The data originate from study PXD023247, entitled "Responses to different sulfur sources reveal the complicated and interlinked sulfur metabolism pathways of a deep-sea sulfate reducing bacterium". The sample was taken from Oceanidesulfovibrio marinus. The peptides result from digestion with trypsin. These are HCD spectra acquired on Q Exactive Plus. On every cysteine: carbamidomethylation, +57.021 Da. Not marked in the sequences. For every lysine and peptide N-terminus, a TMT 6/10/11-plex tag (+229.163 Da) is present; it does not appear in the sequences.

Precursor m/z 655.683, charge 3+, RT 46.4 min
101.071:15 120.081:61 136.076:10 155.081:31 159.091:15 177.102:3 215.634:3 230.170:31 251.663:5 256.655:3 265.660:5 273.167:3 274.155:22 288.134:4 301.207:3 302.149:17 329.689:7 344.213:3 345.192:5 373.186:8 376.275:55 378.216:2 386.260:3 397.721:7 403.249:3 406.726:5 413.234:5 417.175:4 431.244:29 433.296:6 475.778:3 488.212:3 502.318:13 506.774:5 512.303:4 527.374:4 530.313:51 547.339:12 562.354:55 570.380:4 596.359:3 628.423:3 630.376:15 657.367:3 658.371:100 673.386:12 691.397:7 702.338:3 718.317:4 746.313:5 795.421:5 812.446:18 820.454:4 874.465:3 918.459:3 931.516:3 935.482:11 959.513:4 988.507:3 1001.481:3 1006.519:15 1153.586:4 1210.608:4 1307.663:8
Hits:
- GGSVQPGFAN[Ammonia-loss]FEWK, 75%
Precursor neutral mass: 1964.027 Da
Fragment annotation:
* 376.28 = y1
* 562.35 = y2
* 691.40 = y3
* 935.48 = y5
* 1006.52 = y6
* 1153.59 = y7
* 1210.61 = y8
* 1307.66 = y9
* 344.21 = b2
* 431.24 = b3
* 530.31 = b4
* 658.37 = b5
* 812.45 = b7
* 959.51 = b8
* 273.17 = y2-NH3^2
* 673.39 = y3-H2O
* 820.45 = y4-H2O
* 918.46 = y5-NH3
* 988.51 = y6-H2O
* 413.23 = b3-H2O
* 512.30 = b4-H2O
* 795.42 = b7-NH3
* 403.25 = a3
* 502.32 = a4
* 630.38 = a5
* 931.52 = a8
* 155.08 = int(PG)
* 302.15 = int(PGF)
* 373.19 = int(PGFA)
* 101.07 = immonium Q
* 120.08 = immonium F
* 159.09 = immonium W
* 230.17 = tag ion